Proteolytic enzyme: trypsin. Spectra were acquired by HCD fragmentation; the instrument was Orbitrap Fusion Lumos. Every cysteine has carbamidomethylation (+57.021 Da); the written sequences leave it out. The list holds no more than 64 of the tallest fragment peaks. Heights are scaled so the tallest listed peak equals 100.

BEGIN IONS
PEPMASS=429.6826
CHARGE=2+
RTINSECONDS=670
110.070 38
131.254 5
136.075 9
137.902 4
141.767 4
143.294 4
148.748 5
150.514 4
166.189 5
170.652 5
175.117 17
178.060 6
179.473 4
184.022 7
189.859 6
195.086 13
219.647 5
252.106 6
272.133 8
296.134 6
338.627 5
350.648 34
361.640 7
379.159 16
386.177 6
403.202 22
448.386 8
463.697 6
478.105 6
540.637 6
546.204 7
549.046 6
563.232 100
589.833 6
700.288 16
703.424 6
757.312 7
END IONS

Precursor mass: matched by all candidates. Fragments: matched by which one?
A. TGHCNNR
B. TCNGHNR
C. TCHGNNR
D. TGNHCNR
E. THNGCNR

Best fit: A
Matched ions (b and y): 8 for A, 3 for B, 4 for C, 5 for D and 3 for E.

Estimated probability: 99%
Peak annotations: 563.232 y4, 110.070 imm. H, 350.648 y5 2+, 403.202 y3, 175.117 y1, 700.288 y5, 379.159 y6 2+, 195.086 GH internal, 272.133 y2-NH3, 757.312 y6, 546.204 y4-NH3, 386.177 y3-NH3, 296.134 b3